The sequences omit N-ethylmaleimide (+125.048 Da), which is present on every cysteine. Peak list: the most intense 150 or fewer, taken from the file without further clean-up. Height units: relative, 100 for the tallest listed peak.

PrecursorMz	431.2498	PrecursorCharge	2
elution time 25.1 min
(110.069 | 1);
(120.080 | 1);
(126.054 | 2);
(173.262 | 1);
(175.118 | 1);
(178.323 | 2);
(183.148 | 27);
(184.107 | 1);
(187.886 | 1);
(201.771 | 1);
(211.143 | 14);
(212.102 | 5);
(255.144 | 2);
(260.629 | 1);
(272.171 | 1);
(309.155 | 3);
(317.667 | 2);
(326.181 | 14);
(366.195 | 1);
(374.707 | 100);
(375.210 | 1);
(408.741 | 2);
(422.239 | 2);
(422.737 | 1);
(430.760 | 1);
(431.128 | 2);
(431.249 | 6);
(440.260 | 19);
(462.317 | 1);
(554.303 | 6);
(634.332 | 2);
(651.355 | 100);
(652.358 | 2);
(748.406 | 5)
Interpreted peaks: y1 175.12; a2 183.15; internal PN-28 184.11; b2 211.14; internal PN 212.10; y2-17 255.14; y2 272.17; internal PPN 309.16; y6-17^2 317.67; y6^2 326.18; y7-17^2 366.20; y7^2 374.71; y7^2 M+1 375.21; b4 422.24; precursor^2 431.25; y4 440.26; y5 554.30; y6-17 634.33; y6 651.36; y6 M+1 652.36; y7 748.41
Sequence: LPPNPAPR
Conf.: high
Competing matches: none in contention
Calculated mass: 860.4868 Da
Bonds covered: 6 of 7
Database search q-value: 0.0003

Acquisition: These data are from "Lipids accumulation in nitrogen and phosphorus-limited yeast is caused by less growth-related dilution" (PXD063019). The study covers Yarrowia lipolytica and Rhodotorula toruloides. Sample conditions: strain: IFO0880; material: cells; method: label-free data-dependent acquisition, Orbitrap Fusion Lumos. Protease for the digest: trypsin. The method of fragmentation was HCD.